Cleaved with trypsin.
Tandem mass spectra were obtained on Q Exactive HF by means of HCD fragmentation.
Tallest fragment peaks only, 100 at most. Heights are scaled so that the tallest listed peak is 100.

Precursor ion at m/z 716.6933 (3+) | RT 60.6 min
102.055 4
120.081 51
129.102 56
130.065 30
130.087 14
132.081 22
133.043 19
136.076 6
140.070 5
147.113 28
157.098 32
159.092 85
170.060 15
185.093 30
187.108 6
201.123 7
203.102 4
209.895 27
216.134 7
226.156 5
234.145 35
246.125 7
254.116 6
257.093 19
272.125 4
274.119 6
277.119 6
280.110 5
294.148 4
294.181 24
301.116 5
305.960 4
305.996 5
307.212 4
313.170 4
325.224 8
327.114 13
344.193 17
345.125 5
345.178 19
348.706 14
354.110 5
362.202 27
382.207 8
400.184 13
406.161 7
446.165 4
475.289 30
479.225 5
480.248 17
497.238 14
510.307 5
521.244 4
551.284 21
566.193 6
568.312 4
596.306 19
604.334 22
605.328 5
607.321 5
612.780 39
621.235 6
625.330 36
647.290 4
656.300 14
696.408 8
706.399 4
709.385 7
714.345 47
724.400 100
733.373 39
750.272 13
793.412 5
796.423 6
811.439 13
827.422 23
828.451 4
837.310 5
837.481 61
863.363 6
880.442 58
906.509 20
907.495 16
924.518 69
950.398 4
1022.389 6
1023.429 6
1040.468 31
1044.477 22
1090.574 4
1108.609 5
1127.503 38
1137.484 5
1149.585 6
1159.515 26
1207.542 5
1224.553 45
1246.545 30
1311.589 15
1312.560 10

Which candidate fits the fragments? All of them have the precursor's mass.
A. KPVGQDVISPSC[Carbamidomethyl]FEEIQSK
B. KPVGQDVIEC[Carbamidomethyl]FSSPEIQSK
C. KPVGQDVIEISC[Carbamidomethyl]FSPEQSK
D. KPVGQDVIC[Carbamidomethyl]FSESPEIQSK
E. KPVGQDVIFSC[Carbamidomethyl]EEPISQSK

A

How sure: firm, 99%
Fragment assignments: 147.113 [y1 +K], 234.145 [y2 +S], 362.202 [y3 +Q], 475.289 [y4 +I], 604.334 [y5 +E], 733.373 [y6 +E], 880.442 [y7 +F], 1040.468 [y8 +C[Carbamidomethyl]], 1127.503 [y9 +S], 1224.553 [y10 +P], 612.780 [y10 2+], 1311.589 [y11 +S], 656.300 [y11 2+], 226.156 [b2 +KP], 325.224 [b3 +V], 510.307 [b5 +GQ], 625.330 [b6 +D], 313.170 [b6 2+], 724.400 [b7 +V], 837.481 [b8 +I], 924.518 [b9 +S], 1108.609 [b11 +PS], 129.102 [y1-H2O], 130.087 [y1-NH3], 216.134 [y2-H2O], 344.193 [y3-H2O], 345.178 [y3-NH3], 1207.542 [y10-NH3], 647.290 [y11-H2O 2+], 307.212 [b3-H2O], 607.321 [b6-H2O], 706.399 [b7-H2O], 906.509 [b9-H2O], 907.495 [b9-NH3], 1090.574 [b11-H2O], 696.408 [a7], 157.098 [int. VG], 185.093 [int. SP], 201.123 [int. IS], 254.116 [int. SPS-H2O], 272.125 [int. SPS], 277.119 [int. FE], 301.116 [int. GQD], 327.114 [int. PSC[Carbamidomethyl]-H2O], 345.125 [int. PSC[Carbamidomethyl]], 382.207 [int. PVGQ], 400.184 [int. VGQD], 406.161 [int. FEE], 497.238 [int. PVGQD], 566.193 [int. C[Carbamidomethyl]FEE], 596.306 [int. PVGQDV], 621.235 [int. PSC[Carbamidomethyl]FE], 750.272 [int. PSC[Carbamidomethyl]FEE], 102.055 [E immonium], 120.081 [F immonium], 133.043 [C(cam) immonium]